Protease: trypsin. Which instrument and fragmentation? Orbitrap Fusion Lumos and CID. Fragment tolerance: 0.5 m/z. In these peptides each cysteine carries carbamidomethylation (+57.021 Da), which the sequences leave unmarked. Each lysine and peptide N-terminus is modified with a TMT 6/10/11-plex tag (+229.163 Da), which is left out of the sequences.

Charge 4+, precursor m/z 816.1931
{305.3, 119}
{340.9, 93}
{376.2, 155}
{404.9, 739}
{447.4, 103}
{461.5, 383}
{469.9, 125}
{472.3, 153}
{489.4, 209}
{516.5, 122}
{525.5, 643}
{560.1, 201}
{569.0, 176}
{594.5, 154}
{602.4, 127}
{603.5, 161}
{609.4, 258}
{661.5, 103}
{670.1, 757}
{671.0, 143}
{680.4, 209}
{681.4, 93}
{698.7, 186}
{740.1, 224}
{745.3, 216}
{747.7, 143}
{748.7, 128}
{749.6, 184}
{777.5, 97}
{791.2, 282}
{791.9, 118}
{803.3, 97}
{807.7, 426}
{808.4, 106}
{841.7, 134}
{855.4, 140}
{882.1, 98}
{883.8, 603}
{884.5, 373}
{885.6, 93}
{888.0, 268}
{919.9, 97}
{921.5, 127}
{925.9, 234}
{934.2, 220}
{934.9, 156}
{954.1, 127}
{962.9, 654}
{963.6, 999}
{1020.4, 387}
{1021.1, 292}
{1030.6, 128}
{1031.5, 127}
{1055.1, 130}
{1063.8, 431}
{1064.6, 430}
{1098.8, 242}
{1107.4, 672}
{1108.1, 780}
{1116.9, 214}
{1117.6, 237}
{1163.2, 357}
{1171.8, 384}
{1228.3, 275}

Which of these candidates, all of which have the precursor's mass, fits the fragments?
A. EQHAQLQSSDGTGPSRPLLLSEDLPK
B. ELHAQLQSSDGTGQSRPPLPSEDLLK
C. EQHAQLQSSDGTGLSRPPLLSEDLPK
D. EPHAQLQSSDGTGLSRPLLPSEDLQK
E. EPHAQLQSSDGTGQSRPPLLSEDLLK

B fits best. A count of matched b and y ions gives 7 for A, 32 for B, 11 for C, 8 for D and 9 for E.

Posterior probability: 99%
Fragment matches:
305.3	b3^2
340.9	b4^2
376.2	y1
404.9	b5^2
461.5	b6^2
472.3	b2
489.4	y2
525.5	b7^2
569.0	b8^2
602.4	y3
609.4	b3
670.1	b10^2
680.4	b4
681.4	b4 13C
698.7	b11^2
747.7	y11^2
777.5	b13^2
808.4	b5
841.7	b14^2
883.8	y14^2
921.5	b6
934.2	y15^2
1020.4	y17^2
1030.6	y7
1063.8	y18^2
1107.4	y19^2
1116.9	b19^2